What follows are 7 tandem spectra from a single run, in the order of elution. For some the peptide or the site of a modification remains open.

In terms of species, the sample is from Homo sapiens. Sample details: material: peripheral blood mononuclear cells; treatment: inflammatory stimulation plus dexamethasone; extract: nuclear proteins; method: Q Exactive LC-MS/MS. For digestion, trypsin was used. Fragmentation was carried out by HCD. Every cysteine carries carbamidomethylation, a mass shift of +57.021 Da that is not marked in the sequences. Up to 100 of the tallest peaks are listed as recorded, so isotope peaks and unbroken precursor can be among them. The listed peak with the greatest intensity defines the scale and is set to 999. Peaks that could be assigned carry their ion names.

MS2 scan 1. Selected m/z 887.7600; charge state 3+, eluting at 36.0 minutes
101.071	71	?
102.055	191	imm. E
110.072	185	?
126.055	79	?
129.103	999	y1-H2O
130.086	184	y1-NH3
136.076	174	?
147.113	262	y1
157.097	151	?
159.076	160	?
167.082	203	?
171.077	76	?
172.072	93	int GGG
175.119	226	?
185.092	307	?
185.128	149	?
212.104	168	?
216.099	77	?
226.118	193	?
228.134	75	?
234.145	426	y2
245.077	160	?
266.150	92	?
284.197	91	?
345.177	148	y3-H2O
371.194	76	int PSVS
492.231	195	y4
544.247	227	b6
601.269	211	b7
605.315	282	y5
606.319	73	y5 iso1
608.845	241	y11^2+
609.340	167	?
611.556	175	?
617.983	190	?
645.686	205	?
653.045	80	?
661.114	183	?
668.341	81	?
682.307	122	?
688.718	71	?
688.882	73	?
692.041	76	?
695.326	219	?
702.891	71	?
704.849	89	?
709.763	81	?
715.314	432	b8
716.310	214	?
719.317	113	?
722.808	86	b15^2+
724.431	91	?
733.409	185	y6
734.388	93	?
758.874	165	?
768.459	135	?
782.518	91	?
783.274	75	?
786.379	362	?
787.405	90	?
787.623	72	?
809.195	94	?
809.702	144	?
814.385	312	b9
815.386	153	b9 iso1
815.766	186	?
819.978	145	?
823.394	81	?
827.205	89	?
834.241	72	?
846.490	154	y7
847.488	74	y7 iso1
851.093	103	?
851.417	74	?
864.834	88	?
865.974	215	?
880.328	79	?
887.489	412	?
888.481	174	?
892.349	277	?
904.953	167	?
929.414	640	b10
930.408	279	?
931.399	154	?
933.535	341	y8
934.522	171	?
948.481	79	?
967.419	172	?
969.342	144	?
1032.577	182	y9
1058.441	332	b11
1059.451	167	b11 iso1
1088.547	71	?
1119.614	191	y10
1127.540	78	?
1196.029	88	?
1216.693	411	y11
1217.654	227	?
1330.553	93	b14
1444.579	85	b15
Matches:
#1 SRGGGEGNVDETGNNPSVSLKLEESK picked at isotope +1, weak
#2 SRGGGEGNVDETGNN(+0.98)PSVSLKLEESK, weak
#3 SRGGGEGNVDETGN(+0.98)NPSVSLKLEESK, very weak

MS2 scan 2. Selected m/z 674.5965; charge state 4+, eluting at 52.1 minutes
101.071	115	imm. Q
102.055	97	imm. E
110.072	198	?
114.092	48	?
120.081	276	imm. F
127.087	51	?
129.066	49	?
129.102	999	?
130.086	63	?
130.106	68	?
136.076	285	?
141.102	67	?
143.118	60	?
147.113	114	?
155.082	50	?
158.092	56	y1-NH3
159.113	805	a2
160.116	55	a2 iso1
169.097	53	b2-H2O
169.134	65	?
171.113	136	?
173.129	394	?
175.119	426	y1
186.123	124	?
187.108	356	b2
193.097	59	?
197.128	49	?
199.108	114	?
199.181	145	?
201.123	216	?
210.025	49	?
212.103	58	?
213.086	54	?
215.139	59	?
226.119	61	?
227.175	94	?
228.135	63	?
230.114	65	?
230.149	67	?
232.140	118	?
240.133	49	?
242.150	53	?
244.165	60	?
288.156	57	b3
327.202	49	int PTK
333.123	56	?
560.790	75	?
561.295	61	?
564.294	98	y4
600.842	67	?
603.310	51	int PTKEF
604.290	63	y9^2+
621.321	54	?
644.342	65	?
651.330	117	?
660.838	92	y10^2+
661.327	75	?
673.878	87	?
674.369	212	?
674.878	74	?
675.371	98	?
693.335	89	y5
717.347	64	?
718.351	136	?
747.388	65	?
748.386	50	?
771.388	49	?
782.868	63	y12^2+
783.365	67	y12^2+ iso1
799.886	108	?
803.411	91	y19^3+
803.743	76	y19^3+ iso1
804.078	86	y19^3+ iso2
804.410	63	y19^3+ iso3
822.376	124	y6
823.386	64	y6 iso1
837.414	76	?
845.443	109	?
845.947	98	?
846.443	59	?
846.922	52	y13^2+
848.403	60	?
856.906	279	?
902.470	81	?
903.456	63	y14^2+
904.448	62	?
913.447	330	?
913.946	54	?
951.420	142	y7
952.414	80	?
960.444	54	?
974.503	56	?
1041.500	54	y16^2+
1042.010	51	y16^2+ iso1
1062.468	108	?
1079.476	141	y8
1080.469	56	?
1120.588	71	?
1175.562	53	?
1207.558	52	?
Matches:
#1 SVTPTKEFLKDEIKQEEETCKR, very strong

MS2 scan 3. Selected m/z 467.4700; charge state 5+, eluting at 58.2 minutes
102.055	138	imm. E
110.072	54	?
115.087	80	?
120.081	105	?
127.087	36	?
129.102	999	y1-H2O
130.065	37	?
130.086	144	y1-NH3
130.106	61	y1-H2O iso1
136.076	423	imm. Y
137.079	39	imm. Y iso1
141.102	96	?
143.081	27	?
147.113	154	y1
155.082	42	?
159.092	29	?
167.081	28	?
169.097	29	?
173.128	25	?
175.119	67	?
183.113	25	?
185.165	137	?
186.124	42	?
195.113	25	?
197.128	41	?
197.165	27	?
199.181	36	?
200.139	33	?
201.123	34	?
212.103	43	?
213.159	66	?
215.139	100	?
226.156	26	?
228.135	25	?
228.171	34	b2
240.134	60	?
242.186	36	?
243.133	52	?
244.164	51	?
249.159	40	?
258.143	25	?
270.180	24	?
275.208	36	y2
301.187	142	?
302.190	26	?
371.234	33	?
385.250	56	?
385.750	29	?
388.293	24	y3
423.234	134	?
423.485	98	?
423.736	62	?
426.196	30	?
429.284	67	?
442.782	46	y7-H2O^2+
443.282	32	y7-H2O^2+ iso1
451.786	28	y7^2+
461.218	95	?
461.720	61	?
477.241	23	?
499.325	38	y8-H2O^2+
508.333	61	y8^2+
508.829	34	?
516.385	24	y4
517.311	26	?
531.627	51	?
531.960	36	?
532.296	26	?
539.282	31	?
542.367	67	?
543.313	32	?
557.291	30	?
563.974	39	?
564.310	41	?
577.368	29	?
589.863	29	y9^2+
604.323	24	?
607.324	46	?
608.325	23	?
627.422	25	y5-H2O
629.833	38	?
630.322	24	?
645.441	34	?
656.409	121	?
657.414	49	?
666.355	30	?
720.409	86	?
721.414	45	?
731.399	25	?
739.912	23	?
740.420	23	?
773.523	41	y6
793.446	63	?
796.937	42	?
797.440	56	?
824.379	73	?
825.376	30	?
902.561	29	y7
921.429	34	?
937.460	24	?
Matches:
#1 VKLEGKELEEYLEKEKLKK, strong

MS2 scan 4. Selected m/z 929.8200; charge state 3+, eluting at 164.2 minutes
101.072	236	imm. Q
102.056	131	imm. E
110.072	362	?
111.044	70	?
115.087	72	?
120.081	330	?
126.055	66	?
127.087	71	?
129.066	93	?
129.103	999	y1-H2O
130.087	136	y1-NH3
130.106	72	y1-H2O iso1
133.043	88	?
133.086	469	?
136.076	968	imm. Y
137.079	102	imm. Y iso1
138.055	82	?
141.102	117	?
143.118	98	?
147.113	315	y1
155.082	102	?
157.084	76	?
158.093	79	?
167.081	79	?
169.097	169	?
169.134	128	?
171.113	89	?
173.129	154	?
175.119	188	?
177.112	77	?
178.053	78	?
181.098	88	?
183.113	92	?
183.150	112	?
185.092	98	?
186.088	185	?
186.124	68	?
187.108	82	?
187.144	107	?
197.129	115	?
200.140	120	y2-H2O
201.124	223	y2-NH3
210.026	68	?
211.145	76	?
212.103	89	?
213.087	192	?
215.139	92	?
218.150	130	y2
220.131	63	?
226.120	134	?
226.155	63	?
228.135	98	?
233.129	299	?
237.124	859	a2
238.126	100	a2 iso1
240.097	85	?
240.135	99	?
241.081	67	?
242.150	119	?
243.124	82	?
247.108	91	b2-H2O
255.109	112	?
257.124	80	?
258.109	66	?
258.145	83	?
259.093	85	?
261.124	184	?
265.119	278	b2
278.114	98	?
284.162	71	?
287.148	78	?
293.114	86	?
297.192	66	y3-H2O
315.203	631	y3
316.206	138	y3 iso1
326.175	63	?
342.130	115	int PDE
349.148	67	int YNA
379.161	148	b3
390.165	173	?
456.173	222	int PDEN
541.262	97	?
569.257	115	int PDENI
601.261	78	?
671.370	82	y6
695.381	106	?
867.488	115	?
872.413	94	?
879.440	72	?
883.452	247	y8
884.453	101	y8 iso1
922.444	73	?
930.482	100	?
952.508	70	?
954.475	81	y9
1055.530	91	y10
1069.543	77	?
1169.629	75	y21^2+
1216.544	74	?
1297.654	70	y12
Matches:
#1 TYNASITLQ(+0.98)QQLKELTAPDENIPAK, very weak
#2 TYNASITLQQQ(+0.98)LKELTAPDENIPAK, very weak
#3 TYNASITLQQ(+0.98)QLKELTAPDENIPAK, very weak
The fragments leave the site open.

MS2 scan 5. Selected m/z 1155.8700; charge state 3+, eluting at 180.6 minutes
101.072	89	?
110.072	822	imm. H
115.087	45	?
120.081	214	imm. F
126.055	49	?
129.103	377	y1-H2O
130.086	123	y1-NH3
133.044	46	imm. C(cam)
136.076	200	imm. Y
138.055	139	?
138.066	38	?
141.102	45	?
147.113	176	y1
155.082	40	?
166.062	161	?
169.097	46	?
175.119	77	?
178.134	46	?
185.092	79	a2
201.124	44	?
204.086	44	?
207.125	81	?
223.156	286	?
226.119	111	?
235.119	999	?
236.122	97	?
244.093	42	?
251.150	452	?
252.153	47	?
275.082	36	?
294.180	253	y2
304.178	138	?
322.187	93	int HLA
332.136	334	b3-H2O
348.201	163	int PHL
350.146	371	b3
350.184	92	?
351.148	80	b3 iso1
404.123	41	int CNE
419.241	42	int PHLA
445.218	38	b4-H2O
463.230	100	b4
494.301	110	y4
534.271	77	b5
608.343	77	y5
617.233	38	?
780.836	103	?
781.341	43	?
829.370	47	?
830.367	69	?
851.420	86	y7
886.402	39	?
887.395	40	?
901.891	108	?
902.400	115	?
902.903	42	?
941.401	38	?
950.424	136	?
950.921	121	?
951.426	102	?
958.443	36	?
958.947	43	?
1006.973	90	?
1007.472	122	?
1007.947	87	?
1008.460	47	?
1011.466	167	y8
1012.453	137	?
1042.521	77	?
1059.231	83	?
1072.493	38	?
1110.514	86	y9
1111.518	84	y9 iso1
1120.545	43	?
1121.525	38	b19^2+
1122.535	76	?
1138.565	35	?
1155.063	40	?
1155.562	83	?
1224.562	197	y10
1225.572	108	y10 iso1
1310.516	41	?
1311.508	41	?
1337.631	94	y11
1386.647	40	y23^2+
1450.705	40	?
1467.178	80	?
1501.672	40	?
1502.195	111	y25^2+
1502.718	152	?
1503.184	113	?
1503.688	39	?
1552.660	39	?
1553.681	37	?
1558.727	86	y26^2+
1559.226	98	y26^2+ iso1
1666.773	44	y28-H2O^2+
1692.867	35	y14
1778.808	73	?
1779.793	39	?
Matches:
#1 DPHLACVAYERGQ(+0.98)CDLELINVCNENSLFK, moderate
#2 DPHLACVAYERGQCDLELINVCNENSLFK picked at isotope +1, very weak
The 1 Da shift has two readings: isotope or deamidation.

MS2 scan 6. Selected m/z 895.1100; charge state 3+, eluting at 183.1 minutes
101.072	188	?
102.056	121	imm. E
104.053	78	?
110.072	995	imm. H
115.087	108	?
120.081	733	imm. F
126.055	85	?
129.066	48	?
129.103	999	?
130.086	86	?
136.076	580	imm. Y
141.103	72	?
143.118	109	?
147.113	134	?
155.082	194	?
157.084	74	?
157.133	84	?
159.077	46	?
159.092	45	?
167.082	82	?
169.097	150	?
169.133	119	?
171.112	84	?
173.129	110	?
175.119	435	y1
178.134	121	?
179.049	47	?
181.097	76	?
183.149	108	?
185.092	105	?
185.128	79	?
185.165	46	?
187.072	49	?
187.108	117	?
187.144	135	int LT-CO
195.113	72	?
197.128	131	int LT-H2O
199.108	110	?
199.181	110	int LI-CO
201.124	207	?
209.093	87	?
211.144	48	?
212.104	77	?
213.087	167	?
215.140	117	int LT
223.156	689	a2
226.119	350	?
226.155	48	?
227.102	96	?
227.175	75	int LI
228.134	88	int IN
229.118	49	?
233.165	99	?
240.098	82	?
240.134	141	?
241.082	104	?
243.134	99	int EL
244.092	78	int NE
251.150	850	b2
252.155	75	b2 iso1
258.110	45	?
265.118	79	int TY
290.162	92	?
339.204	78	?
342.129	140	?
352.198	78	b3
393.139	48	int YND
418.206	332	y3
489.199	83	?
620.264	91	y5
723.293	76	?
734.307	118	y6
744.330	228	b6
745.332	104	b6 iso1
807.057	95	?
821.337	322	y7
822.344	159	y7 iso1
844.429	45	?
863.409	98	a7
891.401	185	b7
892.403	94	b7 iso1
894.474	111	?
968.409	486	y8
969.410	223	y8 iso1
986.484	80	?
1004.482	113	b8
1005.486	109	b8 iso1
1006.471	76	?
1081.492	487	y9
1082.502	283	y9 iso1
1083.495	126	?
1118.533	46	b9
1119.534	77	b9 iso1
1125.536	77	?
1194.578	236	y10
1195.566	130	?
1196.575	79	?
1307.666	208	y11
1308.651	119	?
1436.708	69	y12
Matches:
#1 HLTYNDFINKELILFSNSDNER picked at isotope +1, strong

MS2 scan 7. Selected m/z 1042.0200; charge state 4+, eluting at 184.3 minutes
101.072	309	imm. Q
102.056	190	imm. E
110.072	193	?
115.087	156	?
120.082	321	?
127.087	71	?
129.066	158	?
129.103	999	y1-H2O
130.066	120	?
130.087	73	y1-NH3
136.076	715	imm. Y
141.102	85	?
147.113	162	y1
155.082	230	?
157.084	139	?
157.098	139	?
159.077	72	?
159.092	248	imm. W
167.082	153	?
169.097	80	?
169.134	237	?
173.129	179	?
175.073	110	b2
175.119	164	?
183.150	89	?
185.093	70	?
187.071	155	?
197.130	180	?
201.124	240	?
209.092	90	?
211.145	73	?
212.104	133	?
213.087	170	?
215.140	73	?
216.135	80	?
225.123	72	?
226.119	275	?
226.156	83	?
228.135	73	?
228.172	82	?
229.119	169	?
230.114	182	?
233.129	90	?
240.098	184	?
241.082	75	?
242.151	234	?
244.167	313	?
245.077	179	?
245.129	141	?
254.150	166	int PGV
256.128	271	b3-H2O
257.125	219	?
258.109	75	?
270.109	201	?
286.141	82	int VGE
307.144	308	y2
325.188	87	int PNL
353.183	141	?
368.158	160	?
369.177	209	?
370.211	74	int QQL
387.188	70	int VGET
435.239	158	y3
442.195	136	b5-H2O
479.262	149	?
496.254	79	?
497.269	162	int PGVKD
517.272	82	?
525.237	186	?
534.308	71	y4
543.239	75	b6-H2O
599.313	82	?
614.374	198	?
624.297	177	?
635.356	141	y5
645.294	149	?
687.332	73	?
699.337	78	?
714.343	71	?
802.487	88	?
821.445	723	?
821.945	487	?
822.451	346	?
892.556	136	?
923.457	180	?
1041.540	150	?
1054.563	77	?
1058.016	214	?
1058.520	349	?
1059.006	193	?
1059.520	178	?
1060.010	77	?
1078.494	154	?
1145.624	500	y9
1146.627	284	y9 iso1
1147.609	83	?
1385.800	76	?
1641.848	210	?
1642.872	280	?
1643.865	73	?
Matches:
#1 SSVGETVYGGSDELSDDITQQQLLPGVKDPNLWTVKCK picked at isotope +1, weak